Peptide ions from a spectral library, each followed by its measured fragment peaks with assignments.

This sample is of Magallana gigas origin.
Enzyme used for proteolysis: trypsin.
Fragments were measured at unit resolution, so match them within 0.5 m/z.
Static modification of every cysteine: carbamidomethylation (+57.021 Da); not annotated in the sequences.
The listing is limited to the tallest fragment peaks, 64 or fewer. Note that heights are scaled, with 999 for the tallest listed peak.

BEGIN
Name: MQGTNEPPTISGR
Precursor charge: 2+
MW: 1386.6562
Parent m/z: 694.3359
mass/charge	rel_int	assignment
260.13	58	b2
319.22	97	y3
418.18	39	b4
432.28	50	y4
497.12	36
513.22	40
515.12	42	b5-NH3
532.22	48	b5
533.28	85	y5
555.83	56
564.44	23
567.37	51
579.29	33
580.43	25
584.53	26
585.24	30
593.44	77
594.32	30
621.52	24
626.21	65
627.18	72
628.68	78
629.30	43
630.31	77	y6
633.62	37
635.92	45
641.68	39
642.38	25
643.23	104	b6-H2O
644.27	179	b6-NH3
645.20	52	b6-NH3 iso1
649.33	28
658.25	40
659.30	58
660.13	25
661.24	282	b6
662.37	68	b6 iso1
663.55	42
668.15	39
670.37	48
673.22	24
675.45	114
676.51	343
677.34	166
682.36	61
684.62	240
685.51	498	prec-H2O²⁺
686.28	50
727.37	999	y7
728.38	324	y7 iso1
741.42	26
812.29	34
853.45	26
856.36	122	y8
857.43	43	y8 iso1
956.29	28
970.49	88	y9
971.49	63	y9 iso1
1052.51	28	b10-NH3
1069.51	70	b10
1071.48	27	y10
1110.60	37	y11-H2O
1128.52	273	y11
1129.50	135	y11 iso1
END
Certainty: 0.99

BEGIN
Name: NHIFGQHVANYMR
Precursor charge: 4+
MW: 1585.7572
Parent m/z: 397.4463
mass/charge	rel_int	assignment
120.10	32	Imm-F
136.07	83	Imm-Y
147.10	53
175.10	127	y1
235.17	111	b2-NH3 or y3²⁺
242.76	205
256.71	36
260.25	96
285.27	63
299.81	34
306.24	322	y2
307.29	32
353.60	49
358.54	31
364.40	44
365.37	112	b3
369.30	63
373.60	212
374.39	50
378.63	43
379.49	46
380.48	27
381.51	55
384.68	56
385.34	32
387.96	755
388.91	415
390.82	49
413.08	98
418.78	80
422.14	76
440.75	294
445.55	34
456.37	31
466.01	42
467.34	63
469.23	122	y3
470.35	35	y3 iso1
481.46	72
485.92	36
490.33	28
492.40	28
501.39	57
502.85	201	b9²⁺
511.25	27
512.37	42	b4
514.18	28
515.22	66
517.21	70
518.32	102
524.00	202
529.84	421
530.67	32
538.01	122
538.92	52
559.99	999	b10²⁺
603.29	35
604.41	58
628.32	36
630.34	38
632.90	40
641.28	100	b11²⁺
641.94	69
654.44	187	y5
END
Certainty: 0.99

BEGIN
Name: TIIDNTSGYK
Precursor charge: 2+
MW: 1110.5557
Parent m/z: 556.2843
mass/charge	rel_int	assignment
187.14	216	a2
215.13	179	b2
227.14	13
273.27	15
328.31	35	b3
367.28	19
369.31	12
409.24	14
440.45	16
441.82	26
443.32	35	b4
449.42	109	y8²⁺
454.38	12
470.45	16
473.69	27
474.52	27
478.34	15
505.64	17
507.17	13
511.30	15
512.63	19
513.49	14
520.40	15
521.28	15
522.85	13
528.45	22
529.25	12
530.02	12
533.28	16
534.25	19
535.35	17
537.56	62
538.41	86	y5-NH3
539.32	39
540.57	15
543.95	41
544.95	22
546.62	159
547.47	203	prec-H2O²⁺
548.28	16
576.37	13
581.42	13
633.47	13
638.08	17
669.35	56	y6
678.42	17
694.39	12
719.24	26
720.02	46
723.41	29
724.42	57
725.46	24
776.48	15
784.42	183	y7
785.41	66
837.50	16
850.52	12
879.59	17
880.48	18
885.52	19
897.47	999	y8
898.48	366	y8 iso1
947.55	13
965.44	17
END
Certainty: 0.99

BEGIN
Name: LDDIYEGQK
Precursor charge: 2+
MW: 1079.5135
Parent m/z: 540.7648
mass/charge	rel_int	assignment
183.10	63
201.09	87	a2
229.14	211	b2
276.26	75
324.21	41
332.27	113	y3
344.25	270	b3
345.22	43
352.18	57
390.05	35
411.30	130
412.30	38
426.60	34
429.30	250	a4
430.36	55
439.32	71	b4-H2O
441.18	324
457.25	231	b4
458.26	35	b4 iso1
461.24	212	y4
462.23	42	y4 iso1
479.74	34
489.42	40
491.52	63
505.38	52
507.36	56
512.36	33
513.33	36
517.61	77
518.49	61
522.39	159
523.37	171
528.43	35
529.11	38
531.07	263
531.97	758	prec-H2O²⁺
532.80	63
597.80	53
607.33	34	y5-NH3
610.54	43
611.36	37
616.74	33
620.31	93	b5
624.33	999	y5
625.29	294	y5 iso1
659.42	36
661.87	89
704.51	50
710.48	34
719.33	525
729.41	179
730.37	61
737.41	188	y6
738.42	72	y6 iso1
749.38	91	b6
817.51	40
836.49	67
837.50	36
852.46	763	y7
853.44	319	y7 iso1
934.46	48	b8
935.38	48
967.44	121	y8
968.38	64	y8 iso1
END
Certainty: 0.99